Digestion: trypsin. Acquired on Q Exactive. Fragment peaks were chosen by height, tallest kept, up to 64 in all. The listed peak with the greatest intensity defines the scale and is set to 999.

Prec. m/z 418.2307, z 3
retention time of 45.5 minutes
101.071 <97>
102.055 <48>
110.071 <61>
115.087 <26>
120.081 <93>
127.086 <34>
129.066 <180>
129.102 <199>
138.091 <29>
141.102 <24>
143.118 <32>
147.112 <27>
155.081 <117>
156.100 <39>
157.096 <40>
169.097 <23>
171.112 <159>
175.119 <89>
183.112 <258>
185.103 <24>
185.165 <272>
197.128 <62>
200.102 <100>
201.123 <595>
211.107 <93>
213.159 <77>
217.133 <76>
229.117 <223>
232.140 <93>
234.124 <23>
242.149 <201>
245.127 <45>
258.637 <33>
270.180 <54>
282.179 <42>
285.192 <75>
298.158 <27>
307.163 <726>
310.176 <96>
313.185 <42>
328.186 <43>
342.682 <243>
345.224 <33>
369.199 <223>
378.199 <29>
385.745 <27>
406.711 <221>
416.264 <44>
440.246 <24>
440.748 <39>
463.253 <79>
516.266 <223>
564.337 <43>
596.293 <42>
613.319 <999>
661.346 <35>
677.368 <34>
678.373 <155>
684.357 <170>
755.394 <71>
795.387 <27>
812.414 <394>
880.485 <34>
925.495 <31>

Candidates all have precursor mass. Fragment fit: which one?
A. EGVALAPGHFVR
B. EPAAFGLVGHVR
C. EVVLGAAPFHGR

Choice C, EVVLGAAPFHGR. How many b and y ions match? 1 for A, 1 for B and 18 for C.

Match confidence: very strong, 99%
Fragment annotation: internal-GA-CO at 101.071, a(1) at 102.055, immonium H at 110.071, immonium F at 120.081, internal-GA at 129.066, internal-AP-CO at 141.102, internal-LG-CO at 143.118, internal-AP at 169.097, internal-LG at 171.112, y(1) at 175.119, y(3)++ at 185.103, internal-VL-CO at 185.165, internal-GAA at 200.102, a(2) at 201.123, b(2)-H2O at 211.107, internal-VL at 213.159, internal-PF-CO at 217.133, b(2) at 229.117, y(2) at 232.140, internal-LGA at 242.149, internal-PF at 245.127, y(4)++ at 258.637, internal-VLG at 270.180, y(5)++ at 307.163, b(3)-H2O at 310.176, internal-LGAA at 313.185, b(3) at 328.186, y(6)++ at 342.682, y(3) at 369.199, y(7)++ at 378.199, y(8)++ at 406.711, y(9)++ at 463.253, y(4) at 516.266, y(5)-NH3 at 596.293, y(5) at 613.319, y(6) at 684.357, y(7) at 755.394, y(8)-NH3 at 795.387, y(8) at 812.414, y(9) at 925.495